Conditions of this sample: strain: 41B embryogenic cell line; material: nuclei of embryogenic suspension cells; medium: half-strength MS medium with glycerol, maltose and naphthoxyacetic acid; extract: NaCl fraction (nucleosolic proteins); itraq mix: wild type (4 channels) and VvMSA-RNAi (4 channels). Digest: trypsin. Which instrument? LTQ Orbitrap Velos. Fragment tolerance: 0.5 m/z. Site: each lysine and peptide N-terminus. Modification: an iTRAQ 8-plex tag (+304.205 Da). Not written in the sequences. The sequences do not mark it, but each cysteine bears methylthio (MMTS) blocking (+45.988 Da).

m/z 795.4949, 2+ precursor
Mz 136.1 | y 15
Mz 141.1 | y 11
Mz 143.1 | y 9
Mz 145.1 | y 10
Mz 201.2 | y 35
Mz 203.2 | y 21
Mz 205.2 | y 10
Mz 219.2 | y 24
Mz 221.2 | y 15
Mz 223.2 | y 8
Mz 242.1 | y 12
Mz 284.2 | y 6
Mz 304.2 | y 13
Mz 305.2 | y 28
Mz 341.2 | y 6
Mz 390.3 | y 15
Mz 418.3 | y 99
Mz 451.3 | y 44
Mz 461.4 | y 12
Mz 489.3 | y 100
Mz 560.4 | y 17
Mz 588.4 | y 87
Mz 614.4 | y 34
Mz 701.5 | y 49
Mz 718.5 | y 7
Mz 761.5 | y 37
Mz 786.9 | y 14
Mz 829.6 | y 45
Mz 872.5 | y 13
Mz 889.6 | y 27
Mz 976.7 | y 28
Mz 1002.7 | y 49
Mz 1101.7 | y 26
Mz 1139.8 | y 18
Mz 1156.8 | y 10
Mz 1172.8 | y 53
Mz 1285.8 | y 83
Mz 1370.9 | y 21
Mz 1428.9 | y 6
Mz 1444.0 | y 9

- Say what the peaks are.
  451.3 y1 | 614.4 y2 | 761.5 y3 | 889.6 y4 | 1002.7 y5 | 1101.7 y6 | 1172.8 y7 | 418.3 b1 | 489.3 b2 | 588.4 b3 | 701.5 b4 | 829.6 b5 | 976.7 b6 | 1139.8 b7 | 872.5 y4-NH3 | 390.3 a1 | 461.4 a2 | 560.4 a3 | 786.9 prec-H2O++ | 136.1 imm Y

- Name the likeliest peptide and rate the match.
  LAVLQFYK
Estimated probability: 0.99